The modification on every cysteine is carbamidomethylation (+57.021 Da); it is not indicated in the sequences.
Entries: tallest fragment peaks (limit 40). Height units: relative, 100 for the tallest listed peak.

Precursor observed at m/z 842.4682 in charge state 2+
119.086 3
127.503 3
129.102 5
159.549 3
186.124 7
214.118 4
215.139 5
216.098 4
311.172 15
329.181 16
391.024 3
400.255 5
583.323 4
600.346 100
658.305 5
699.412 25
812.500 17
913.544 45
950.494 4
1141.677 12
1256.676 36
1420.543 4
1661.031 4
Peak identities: 600.346 (y(6)) | 699.412 (y(7) +V) | 812.500 (y(8) +L) | 913.544 (y(9) +T) | 1141.677 (y(11) +DI) | 1256.676 (y(12) +D) | 215.139 (b(2) +LT) | 329.181 (b(3) +N) | 658.305 (b(6) +VDD) | 583.323 (y(6)-NH3) | 311.172 (b(3)-H2O) | 186.124 (internal NV-CO) | 214.118 (internal NV) | 216.098 (internal TN)
Best candidate: LTNVDDITLVPGTLGR
ID confidence: 99%
Other contenders: none
Modifications: none
Chemical formula: C73H126N20O25
Theoretical neutral mass: 1682.9203 Da
Bonds covered: 9 of 15
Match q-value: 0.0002
From protein: Autotaxin (ENPP2, Q13822)
Location: 377-392
Observed mass: 1682.922 Da
Peptide ends: one end was not made by the enzyme
Residues whose order the peaks leave open: L1-T2, P11-R16

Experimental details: Sampled organism(s): Homo sapiens. Sample conditions: material: cerebrospinal fluid. The digest was prepared with trypsin. The peptides were measured on Q Exactive. Peaks come from MaxQuant's processed lists, in which most multiply charged fragments are given as 1+.